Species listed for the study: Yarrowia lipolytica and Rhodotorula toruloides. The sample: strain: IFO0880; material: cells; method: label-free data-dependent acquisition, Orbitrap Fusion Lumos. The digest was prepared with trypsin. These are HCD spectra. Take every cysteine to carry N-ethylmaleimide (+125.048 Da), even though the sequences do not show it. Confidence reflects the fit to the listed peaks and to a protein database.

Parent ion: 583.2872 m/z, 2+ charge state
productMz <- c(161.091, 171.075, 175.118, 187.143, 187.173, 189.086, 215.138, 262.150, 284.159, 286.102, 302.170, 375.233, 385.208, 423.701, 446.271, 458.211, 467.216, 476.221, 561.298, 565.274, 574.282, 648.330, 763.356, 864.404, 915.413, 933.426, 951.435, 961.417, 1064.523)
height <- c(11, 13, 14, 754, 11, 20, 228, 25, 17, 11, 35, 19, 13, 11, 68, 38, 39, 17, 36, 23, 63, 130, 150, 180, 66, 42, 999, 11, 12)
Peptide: TLSTDSDALSR (0.99)
Formula: C46H80N14O21
Monoisotopic mass: 1164.5622 Da
Intensity explained: 95%
Cleavages seen: 10 of 10
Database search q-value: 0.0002
Peaks accounted for: y1 at 175.12, y2 at 262.15, y3 at 375.23, y4 at 446.27, y5 at 561.30, y6 at 648.33, y7 at 763.36, y8 at 864.40, y9 at 951.44, y9++ at 476.22, y10 at 1064.52, b2 at 215.14, b3 at 302.17, y8-H2O++ at 423.70, y9-H2O at 933.43, y9-H2O++ at 467.22, b3-H2O at 284.16, b4-H2O at 385.21, a2 at 187.14, precursor-H2O++ at 574.28, ST-CO internal at 161.09, ST-H2O internal at 171.08, ST internal at 189.09